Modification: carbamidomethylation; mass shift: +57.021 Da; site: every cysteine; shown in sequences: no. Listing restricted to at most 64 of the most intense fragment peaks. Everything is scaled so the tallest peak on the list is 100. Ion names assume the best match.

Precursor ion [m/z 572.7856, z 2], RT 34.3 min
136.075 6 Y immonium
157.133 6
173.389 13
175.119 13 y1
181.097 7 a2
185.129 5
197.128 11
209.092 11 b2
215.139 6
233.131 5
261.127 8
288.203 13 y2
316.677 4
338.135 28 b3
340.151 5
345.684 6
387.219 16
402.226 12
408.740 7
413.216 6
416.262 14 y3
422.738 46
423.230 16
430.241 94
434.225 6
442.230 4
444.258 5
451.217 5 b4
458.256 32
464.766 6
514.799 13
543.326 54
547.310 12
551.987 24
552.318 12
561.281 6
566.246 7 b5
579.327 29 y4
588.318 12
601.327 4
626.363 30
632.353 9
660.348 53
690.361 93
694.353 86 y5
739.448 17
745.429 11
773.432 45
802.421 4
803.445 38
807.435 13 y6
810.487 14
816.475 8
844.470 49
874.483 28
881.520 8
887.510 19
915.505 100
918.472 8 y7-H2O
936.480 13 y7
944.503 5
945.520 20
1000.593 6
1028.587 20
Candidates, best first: {"[Gln->pyro-Glu]-QPEIDYQLR": 0.99}
Chemical formula: C51H77N13O17; Monoisotopic mass: 1143.5560 Da; Mass error: +0.5 ppm; Source protein: Uncharacterized protein (FEAC_18960, A0A0D8FVY4); Residues: 489-497; Residues whose order the peaks leave open: Q1-P2

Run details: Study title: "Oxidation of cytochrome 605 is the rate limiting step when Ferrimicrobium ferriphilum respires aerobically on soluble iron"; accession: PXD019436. Sample species: Ferrimicrobium acidiphilum DSM 19497. Conditions of this sample: run type: fraction series; strain: DSM 19497; material: cells; fraction: basic reverse phase fraction 05. Proteins were digested with trypsin. Spectra were acquired by HCD fragmentation; the instrument was Orbitrap Fusion.